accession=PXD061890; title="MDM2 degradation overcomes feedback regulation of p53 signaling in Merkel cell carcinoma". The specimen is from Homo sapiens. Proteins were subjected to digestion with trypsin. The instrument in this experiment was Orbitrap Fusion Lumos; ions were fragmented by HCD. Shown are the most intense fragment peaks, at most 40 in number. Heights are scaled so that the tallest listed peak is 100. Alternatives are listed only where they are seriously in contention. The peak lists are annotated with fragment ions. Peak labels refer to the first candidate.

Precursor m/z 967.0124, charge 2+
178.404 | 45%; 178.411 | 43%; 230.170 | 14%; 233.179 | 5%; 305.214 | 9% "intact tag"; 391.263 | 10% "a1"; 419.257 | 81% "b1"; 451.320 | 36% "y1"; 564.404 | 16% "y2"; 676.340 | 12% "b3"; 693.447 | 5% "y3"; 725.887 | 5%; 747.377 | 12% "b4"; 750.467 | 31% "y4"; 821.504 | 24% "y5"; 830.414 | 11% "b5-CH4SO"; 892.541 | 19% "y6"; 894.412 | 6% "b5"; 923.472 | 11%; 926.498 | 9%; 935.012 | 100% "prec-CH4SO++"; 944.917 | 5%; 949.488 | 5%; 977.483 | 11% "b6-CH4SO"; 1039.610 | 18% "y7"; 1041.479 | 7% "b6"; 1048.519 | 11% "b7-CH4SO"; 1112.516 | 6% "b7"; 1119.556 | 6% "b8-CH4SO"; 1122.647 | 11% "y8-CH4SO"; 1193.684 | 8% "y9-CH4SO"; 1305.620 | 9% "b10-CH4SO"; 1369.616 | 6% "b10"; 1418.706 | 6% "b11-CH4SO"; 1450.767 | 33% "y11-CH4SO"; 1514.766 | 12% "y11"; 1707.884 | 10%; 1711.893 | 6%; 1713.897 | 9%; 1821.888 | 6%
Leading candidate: (tmtpro)-NPC(cam)AM(ox)FAAGEIK(tmtpro) - 0.99
PTMs: a TMTpro tag on the N-terminus, carbamidomethylation on C3, oxidation on M5 and a TMTpro tag on K12
Backbone bonds with an ion: 10 of 11
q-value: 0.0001
Organism: Homo sapiens
Precursor neutral mass: 1932.010 Da